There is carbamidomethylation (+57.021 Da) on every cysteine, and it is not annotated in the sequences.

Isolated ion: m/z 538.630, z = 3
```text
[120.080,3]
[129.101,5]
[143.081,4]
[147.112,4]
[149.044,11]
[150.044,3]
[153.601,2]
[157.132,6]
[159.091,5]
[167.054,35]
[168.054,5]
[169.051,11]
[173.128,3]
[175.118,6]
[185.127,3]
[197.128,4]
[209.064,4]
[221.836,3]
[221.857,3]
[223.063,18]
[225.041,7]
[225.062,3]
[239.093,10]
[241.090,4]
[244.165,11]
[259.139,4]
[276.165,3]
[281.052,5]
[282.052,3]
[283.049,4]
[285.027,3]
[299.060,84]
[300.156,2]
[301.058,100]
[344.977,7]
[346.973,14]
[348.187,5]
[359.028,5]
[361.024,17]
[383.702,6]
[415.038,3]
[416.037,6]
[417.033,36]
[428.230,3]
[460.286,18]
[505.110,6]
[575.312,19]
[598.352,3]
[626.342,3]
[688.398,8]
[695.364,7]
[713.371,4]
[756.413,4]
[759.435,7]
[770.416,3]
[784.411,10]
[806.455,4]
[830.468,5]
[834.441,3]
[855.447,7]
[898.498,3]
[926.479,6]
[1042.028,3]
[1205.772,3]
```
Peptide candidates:
  RPGMALSAAALDALTR (prob. 99%)
Modifications: none
Calculated mass: 1612.8719 Da
Explained intensity: 21%
Cleavages seen: 9 of 15
Taxon: Nitrospira moscoviensis
Order not fixed by the main ion series: R1-L6, A13-L14
Matched peaks: y1 175.118, y2-NH3 259.139, y2 276.165, internal ALD 300.156, b7-H2O^2+ 348.187, b8-H2O^2+ 383.702, b9^2+ 428.230, y4 460.286, y5 575.312, b6 626.342, y6 688.398, b7-H2O 695.364, b7 713.371, a8 756.413, y7 759.435, b8 784.411, y8 830.468, b9 855.447, b10 926.479

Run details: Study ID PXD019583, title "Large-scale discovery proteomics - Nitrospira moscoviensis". This sample is of Nitrospira moscoviensis origin. Sample details: run type: fraction series; strain: M-1; genome: NZ_CP011801.1; material: cells; medium: NOB mineral salts medium with nitrite; setting: membrane bioreactor, steady state; extract: soluble protein fraction, high pH reversed-phase fractionated; fraction: high pH fraction 7. Digest: trypsin. Mass spectrometer: Q Exactive.